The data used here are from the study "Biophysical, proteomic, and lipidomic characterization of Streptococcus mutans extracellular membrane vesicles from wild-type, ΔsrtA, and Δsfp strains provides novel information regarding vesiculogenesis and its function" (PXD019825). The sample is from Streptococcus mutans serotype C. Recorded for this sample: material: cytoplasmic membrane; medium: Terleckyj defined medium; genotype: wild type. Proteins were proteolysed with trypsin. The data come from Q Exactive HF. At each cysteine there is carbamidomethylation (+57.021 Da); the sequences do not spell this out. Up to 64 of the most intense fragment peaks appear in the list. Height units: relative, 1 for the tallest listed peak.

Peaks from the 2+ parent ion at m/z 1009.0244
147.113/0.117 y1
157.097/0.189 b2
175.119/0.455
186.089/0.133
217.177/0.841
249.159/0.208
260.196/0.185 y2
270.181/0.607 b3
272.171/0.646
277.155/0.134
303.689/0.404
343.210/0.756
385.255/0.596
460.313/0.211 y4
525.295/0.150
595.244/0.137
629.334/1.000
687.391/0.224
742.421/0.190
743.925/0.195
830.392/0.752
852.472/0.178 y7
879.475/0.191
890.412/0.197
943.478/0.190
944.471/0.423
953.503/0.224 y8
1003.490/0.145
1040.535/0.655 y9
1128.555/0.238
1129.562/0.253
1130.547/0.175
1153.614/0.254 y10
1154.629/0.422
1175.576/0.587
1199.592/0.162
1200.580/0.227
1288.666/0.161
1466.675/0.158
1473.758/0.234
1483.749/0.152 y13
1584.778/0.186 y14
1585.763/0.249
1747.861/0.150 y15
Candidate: GVIYTDNTLSTNMFSILK
Conf.: 90%
Elemental formula: C90H145N21O29S
Calculated mass: 2016.0238 Da
Precursor mass error: +5.2 ppm
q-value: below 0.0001
Protein match: Peptide synthetase (SMU_1345c, Q8DTJ2)